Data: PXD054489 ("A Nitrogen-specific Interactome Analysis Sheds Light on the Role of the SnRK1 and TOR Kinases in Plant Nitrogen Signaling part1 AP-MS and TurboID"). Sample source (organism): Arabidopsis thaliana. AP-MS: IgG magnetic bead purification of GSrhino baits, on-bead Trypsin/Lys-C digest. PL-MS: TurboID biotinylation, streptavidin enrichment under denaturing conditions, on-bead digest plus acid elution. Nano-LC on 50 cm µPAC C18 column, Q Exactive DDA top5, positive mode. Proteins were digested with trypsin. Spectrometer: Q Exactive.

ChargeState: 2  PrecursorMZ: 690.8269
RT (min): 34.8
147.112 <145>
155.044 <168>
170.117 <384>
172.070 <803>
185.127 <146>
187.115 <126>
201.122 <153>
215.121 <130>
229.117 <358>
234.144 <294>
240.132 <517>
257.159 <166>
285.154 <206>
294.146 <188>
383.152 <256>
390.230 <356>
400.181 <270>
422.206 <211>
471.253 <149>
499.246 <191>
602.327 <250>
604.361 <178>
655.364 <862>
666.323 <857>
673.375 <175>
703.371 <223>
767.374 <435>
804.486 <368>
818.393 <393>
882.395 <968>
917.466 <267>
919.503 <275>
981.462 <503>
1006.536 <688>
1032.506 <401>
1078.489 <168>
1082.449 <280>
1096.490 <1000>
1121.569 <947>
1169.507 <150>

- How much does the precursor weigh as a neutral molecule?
  That works out to 1379.639 Da: (m/z − 1.00728) × 2.

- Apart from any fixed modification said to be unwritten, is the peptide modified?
  The answer is yes: oxidation on M12.

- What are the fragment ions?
  m/z 147.112: y1
m/z 155.044: b2-NH3
m/z 172.070: b2
m/z 201.122: int. ID-CO
m/z 229.117: int. ID
m/z 257.159: a3
m/z 285.154: b3
m/z 294.146: y2
m/z 383.152: b4-NH3
m/z 400.181: b4
m/z 422.206: y4
m/z 471.253: a5
m/z 499.246: b5
m/z 602.327: y6-CH4SO
m/z 666.323: y6
m/z 703.371: y7-CH4SO
m/z 767.374: y7
m/z 818.393: y8-CH4SO
m/z 882.395: y8
m/z 917.466: y9-CH4SO
m/z 981.462: y9
m/z 1078.489: y10-H2O
m/z 1096.490: y10

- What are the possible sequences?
  GNIDVDTPFGAM[Oxidation]K [0.99]
Likely co-fragmented peptide: GSLDSDISTIGVSK/2 at m/z 689.86, with y2 234.144, y4 390.230, y6 604.361, y9 919.503, y10 1006.536